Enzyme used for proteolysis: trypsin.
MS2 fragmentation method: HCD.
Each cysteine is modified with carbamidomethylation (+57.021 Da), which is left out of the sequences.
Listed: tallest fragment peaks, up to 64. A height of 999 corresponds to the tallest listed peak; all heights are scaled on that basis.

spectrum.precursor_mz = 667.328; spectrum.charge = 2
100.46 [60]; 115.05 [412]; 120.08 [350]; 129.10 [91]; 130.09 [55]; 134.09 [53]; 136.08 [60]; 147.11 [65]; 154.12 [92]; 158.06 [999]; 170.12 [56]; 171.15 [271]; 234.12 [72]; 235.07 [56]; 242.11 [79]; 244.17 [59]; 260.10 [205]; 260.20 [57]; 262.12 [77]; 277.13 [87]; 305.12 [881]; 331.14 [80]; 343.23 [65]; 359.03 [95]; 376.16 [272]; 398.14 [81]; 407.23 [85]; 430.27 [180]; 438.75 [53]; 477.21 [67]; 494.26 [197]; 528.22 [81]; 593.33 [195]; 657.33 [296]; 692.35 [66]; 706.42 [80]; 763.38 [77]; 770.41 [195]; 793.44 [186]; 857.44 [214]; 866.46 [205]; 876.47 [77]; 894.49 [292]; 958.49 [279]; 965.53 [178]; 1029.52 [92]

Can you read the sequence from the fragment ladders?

The precursor is at m/z 667.328, its charge is 2+, and its neutral mass is 1332.641 Da.

y series, C-terminal end first, starting from the mass of water plus a proton (19.018):
y1 147.11: +128.09 = K
y2 260.20: +113.09 = L/I
y3 407.23: +147.03 = M(+15.99)
y4 494.26: +87.03 = S
y5 657.33: +163.07 = Y
y6 770.41: +113.08 = L/I
y7 857.44: +87.03 = S
y8 958.49: +101.05 = T
y9 1029.52: +71.03 = A
Whole peptide (MH+) minus the last y ion: 304.13 = residues not identified by this step

Series: b; read from: N-terminus; start: a proton (1.007):
b1 158.06: +157.05 = N with the terminal +43.01
b2 305.12: +147.06 = F
b3 376.16: +71.04 = A
b4 477.21: +101.05 = T

This spectrum was matched to [+43.0058]-NFATSLYSM[+15.9949]IK, which has a computed mass of 1332.638 Da. The masses do not tell L from I, so that choice is not read from the ladders.

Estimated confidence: very likely, 90%
Peak labels:
147.11,y(1)
260.20,y(2)
407.23,y(3)
494.26,y(4)
657.33,y(5)
770.41,y(6)
857.44,y(7)
958.49,y(8)
1029.52,y(9)
158.06,b(1)
305.12,b(2)
376.16,b(3)
477.21,b(4)
129.10,y(1)-18
130.09,y(1)-17
343.23,y(3)-64
430.27,y(4)-64
593.33,y(5)-64
706.42,y(6)-64
793.44,y(7)-64
894.49,y(8)-64
965.53,y(9)-64
277.13,a(2)
235.07,internal SM[+15.9949]
398.14,internal YSM[+15.9949]
120.08,imm F
136.08,imm Y